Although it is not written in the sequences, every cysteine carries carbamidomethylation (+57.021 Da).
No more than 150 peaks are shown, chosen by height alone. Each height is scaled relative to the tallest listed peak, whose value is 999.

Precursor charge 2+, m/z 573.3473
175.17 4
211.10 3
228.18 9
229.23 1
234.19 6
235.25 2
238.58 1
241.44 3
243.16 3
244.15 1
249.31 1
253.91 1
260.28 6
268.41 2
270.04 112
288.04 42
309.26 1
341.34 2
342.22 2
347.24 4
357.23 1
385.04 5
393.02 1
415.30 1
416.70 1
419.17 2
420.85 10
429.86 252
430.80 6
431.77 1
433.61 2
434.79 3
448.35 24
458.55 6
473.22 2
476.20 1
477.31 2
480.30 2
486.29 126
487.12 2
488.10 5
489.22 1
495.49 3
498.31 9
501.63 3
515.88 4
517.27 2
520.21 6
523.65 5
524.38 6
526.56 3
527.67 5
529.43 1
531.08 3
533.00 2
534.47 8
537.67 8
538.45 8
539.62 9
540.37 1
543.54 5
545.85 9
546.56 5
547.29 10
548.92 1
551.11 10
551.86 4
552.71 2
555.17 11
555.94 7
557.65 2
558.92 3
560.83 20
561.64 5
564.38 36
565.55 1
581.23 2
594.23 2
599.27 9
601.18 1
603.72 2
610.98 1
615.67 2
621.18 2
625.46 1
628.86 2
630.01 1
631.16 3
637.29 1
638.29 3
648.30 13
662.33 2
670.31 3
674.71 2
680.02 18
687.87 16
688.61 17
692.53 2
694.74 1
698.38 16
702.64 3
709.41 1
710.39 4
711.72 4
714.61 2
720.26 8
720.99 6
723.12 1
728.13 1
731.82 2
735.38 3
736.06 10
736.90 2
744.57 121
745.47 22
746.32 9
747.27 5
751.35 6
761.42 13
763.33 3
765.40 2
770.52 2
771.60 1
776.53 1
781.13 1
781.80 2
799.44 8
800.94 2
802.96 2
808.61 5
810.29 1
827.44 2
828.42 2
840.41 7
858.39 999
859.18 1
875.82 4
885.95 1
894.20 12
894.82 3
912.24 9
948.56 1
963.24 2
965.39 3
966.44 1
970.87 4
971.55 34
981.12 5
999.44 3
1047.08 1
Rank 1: SSIPLTVTISK - high
Modifications: none | Molecular formula: C51H92N12O17 | Calculated mass: 1144.6703 Da | Mass error: +8.5 ppm | Bond coverage: 3 of 10 | Neutral mass: 1144.680 Da | Residues the ladder does not order: P4-V7, T8-K11
Peak identities: 270.04 b3-H2O | 288.04 b3 | 429.86 y8++ | 448.35 y4 | 486.29 y9++ | 564.38 precursor-H2O++ | 858.39 y8

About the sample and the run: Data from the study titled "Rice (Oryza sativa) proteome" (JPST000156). Sample organism: Oryza sativa. Conditions of this sample: material: undifferentiated cultured cells; extract: tryptic digest; fraction: IEF fraction 5. Peptides were generated by digestion with trypsin. Analysis was carried out on LTQ Orbitrap. MS2 resolution: low (0.5 m/z tolerance).